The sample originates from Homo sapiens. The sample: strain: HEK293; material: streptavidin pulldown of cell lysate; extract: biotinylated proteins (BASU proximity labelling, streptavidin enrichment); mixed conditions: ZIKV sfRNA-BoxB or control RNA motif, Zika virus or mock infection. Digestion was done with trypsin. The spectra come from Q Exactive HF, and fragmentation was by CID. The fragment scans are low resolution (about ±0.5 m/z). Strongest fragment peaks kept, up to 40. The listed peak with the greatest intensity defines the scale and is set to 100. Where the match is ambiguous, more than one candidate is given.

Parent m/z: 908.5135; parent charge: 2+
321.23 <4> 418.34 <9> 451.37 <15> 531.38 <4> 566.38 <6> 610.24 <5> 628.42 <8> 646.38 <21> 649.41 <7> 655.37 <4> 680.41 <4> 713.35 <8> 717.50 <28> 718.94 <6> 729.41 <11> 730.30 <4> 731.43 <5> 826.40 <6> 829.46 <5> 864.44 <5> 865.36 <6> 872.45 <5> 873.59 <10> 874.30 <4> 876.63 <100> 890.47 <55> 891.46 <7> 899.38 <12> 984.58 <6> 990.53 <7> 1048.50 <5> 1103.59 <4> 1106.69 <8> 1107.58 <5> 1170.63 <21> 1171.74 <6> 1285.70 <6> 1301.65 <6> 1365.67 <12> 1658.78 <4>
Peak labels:
451.37 → y1 +K[+304.2071]
566.38 → y2 +D
713.35 → y3 +M[+15.9949]
826.40 → y4 +L
984.58 → y6 +SA
1170.63 → y7 +W
1285.70 → y8 +D
418.34 → b1 +[+304.2071]-L
531.38 → b2 +I
646.38 → b3 +D
990.53 → b6 +WSA
1103.59 → b7 +L
1365.67 → b9 +M[+15.9949]D
628.42 → b3-18
899.38 → prec-18^2
1171.74 → y7+i
Ranking:
  [+304.2071]-LIDWSALM[+15.9949]DK[+304.2071]: 99%
Chemical formula: C70[13C]14H136N14[15N]4O23S | Monoisotopic mass: 1815.0098 Da | Error: +1.5 ppm | Explained intensity: 33% | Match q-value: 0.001 | Source protein: Serine/threonine-protein kinase N2 (PKN2, Q16513) | Organism: Homo sapiens | Stretches of unproven order: S5-A6